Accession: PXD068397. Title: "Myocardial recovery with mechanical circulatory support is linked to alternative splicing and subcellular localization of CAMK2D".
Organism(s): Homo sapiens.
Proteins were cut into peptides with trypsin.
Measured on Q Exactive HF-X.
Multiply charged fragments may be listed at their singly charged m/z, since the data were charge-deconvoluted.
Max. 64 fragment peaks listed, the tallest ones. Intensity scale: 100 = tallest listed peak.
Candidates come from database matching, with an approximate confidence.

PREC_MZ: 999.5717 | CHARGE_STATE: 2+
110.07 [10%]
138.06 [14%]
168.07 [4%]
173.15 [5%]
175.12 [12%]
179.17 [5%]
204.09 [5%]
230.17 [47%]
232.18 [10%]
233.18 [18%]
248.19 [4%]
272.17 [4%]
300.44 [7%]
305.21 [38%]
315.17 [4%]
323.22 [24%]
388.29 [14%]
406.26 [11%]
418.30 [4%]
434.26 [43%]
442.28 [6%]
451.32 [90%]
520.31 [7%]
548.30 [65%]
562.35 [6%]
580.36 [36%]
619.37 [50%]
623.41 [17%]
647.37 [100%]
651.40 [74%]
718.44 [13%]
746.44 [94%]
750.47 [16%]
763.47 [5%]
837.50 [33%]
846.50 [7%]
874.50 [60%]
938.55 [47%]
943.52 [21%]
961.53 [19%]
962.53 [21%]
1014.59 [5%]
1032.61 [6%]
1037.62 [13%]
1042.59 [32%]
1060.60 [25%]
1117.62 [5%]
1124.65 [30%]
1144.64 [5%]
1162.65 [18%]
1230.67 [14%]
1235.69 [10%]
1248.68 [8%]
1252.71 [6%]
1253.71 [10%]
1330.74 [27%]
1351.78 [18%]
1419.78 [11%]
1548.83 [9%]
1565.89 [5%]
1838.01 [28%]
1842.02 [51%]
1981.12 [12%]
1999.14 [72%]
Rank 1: (tmtpro)-ENVVQSVTSVAEK(tmtpro)
Posterior probability: 0.99
Alternatives: none found
Molecular formula: C74[13C]14H150N18[15N]4O29
Calculated monoisotopic mass: 1997.1290 Da
Intensity explained: 68%
Bonds covered: 12 of 12
Protein: Gamma-synuclein (SNCG, O76070)
Neutral mass: 1997.129 Da
Order not shown by the fragments: none
Ion assignments: [(451.32, "y1"), (580.36, "y2"), (651.40, "y3"), (750.47, "y4"), (837.50, "y5"), (938.55, "y6"), (1037.62, "y7"), (1124.65, "y8"), (1252.71, "y9"), (1351.78, "y10"), (434.26, "b1"), (548.30, "b2"), (647.37, "b3"), (746.44, "b4"), (874.50, "b5"), (961.53, "b6"), (1060.60, "b7"), (1248.68, "b9"), (562.35, "y2-H2O"), (1235.69, "y9-NH3"), (943.52, "b6-H2O"), (1042.59, "b7-H2O"), (1230.67, "b9-H2O"), (406.26, "a1"), (520.31, "a2"), (619.37, "a3"), (718.44, "a4"), (846.50, "a5"), (1032.61, "a7"), (315.17, "internal VQS"), (305.21, "intact tag"), (962.53, "b6 13C")]